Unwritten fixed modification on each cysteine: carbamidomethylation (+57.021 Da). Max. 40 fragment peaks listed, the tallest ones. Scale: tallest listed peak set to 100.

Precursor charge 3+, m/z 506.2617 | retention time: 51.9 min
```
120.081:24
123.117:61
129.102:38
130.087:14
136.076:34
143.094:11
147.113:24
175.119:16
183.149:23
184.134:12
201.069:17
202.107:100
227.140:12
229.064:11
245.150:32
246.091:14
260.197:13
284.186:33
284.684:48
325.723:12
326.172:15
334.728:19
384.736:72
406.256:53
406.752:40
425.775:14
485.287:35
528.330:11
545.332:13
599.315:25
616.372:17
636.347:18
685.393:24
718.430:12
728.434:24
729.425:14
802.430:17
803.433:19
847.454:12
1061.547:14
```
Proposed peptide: MNPLDVDSAKDLAK
P(correct): 0.90
Modified residues: none
Intensity explained: 14%
Source protein: Triosephosphate isomerase (TPI, D7FSR6)
Location: 58-71
Species: Ectocarpus siliculosus
Neutral mass: 1515.763 Da
Residues whose order the peaks leave open: M1-N2, P3-L4, D5-V6, D7-A13
Explained peaks:
```
120.081:24 "?"
123.117:61 "?"
129.102:38 "y1-H2O"
130.087:14 "y1-NH3"
136.076:34 "?"
143.094:11 "?"
147.113:24 "y1"
175.119:16 "?"
183.149:23 "?"
184.134:12 "?"
201.069:17 "?"
202.107:100 "?"
227.140:12 "?"
229.064:11 "b2-NH3"
245.150:32 "?"
246.091:14 "b2"
260.197:13 "?"
284.186:33 "?"
284.684:48 "?"
325.723:12 "?"
326.172:15 "?"
334.728:19 "?"
384.736:72 "?"
406.256:53 "?"
406.752:40 "?"
425.775:14 "?"
485.287:35 "?"
528.330:11 "?"
545.332:13 "?"
599.315:25 "?"
616.372:17 "?"
636.347:18 "y12++"
685.393:24 "?"
718.430:12 "?"
728.434:24 "?"
729.425:14 "?"
802.430:17 "?"
803.433:19 "?"
847.454:12 "y8"
1061.547:14 "y10"
```

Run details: The origin of the sample is Ectocarpus siliculosus. The sample: strain: Ec32; material: histones from isolated nuclei; extract: acid-extracted histones, SDS-PAGE gel band, protease digest. Cleavage enzyme: trypsin. Fragmentation by HCD; spectra measured on Q Exactive HF-X.